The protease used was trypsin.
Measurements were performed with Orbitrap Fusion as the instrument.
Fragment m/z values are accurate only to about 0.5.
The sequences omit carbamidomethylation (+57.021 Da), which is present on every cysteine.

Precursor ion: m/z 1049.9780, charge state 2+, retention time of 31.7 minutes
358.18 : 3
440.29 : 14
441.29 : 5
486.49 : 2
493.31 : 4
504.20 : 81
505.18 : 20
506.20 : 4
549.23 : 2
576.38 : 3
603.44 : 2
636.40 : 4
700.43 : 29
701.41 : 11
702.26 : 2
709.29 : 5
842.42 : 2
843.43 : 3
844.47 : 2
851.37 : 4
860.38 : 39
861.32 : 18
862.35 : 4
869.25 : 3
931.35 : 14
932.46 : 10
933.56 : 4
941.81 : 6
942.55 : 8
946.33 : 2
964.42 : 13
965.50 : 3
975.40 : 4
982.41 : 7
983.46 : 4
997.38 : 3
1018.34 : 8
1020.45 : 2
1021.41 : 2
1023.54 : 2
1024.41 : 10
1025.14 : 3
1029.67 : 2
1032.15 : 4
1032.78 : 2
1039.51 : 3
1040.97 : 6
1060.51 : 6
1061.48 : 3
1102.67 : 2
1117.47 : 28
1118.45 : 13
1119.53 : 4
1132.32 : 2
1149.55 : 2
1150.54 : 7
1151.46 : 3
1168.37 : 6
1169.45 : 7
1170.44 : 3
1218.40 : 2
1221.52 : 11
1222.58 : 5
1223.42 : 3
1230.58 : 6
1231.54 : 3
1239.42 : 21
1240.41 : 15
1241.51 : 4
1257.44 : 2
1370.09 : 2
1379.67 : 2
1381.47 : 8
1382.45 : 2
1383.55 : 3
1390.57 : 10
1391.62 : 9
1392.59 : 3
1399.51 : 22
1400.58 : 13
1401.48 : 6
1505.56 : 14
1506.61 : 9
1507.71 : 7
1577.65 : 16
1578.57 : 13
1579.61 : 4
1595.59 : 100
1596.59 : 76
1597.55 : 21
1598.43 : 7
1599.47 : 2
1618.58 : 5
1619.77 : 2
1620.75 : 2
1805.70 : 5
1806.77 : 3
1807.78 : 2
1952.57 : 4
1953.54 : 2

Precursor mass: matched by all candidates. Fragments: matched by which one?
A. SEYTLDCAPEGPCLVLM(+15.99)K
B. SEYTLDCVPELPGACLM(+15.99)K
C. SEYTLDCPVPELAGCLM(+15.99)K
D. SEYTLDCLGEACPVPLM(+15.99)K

(D)
The counts of b and y ions that match are 13 for A, 10 for B, 10 for C and 22 for D.

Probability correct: 0.99
Explained peaks: y4 (504.20), y6 (700.43), y7 (860.38), y8 (931.35), y9 (1060.51), y10 (1117.47), y11 (1230.58), y12 (1390.57), y13 (1505.56), b6 (709.29), b7 (869.25), b8 (982.41), b9 (1039.51), b10 (1168.37), b11 (1239.42), b12 (1399.51), b14 (1595.59), b16 (1805.70), y7-H2O (842.42), y7-NH3 (843.43), b8-H2O (964.42), b9-H2O (1021.41), b10-H2O (1150.54), b11-H2O (1221.52), b12-H2O (1381.47), b14-H2O (1577.65), precursor-H2O^2 (1040.97), y4+i (505.18), y6+i (701.41), y7-NH3+i (844.47), y7+i (861.32), y8+i (932.46), b8-H2O+i (965.50), b8+i (983.46), y9+i (1061.48), y10+i (1118.45), b10-H2O+i (1151.46), b11-H2O+i (1222.58), y11+i (1231.54), b11+i (1240.41), y12+i (1391.62), b12+i (1400.58), y13+i (1506.61), b14-H2O+i (1578.57), b14+i (1596.59), b16+i (1806.77)